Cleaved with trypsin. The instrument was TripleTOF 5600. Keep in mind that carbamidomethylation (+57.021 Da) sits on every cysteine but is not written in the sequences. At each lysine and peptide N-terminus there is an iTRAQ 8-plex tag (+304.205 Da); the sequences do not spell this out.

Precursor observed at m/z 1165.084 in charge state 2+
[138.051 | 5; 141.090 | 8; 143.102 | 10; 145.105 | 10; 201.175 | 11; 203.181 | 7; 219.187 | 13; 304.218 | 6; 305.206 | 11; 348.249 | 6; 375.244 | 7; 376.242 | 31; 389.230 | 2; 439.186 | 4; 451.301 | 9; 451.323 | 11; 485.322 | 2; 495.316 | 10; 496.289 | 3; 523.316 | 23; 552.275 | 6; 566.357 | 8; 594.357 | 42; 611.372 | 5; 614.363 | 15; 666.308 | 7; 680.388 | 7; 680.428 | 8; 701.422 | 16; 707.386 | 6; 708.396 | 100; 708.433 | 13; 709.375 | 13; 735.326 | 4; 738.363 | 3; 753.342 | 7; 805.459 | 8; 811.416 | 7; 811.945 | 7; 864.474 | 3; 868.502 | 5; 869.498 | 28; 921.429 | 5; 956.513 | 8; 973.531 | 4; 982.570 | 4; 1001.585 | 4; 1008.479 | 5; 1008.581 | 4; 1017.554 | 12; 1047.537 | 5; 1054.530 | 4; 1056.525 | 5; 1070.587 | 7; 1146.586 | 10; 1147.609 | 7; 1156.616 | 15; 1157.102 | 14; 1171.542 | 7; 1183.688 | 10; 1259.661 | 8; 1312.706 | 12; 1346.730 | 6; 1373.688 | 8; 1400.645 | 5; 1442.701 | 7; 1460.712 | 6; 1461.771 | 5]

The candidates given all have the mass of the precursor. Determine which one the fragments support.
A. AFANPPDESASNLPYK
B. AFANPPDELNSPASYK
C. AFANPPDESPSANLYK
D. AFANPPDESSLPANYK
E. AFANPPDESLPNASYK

Answer: B

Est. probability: 99%
Fragment ions: a1 = 348.249, internal-PPDE = 439.186, y1 = 451.323, a2 = 495.316, b2 = 523.316, a3 = 566.357, b3 = 594.357, internal-PPDELN = 666.308, y3 = 701.422, b4 = 708.396, b5 = 805.459, y12++ = 811.416, y5 = 869.498, y7 = 1070.587, b8 = 1146.586, prec-NH3++ = 1156.616, b9 = 1259.661, y9 = 1312.706, b10 = 1373.688, b11-H2O = 1442.701, b11 = 1460.712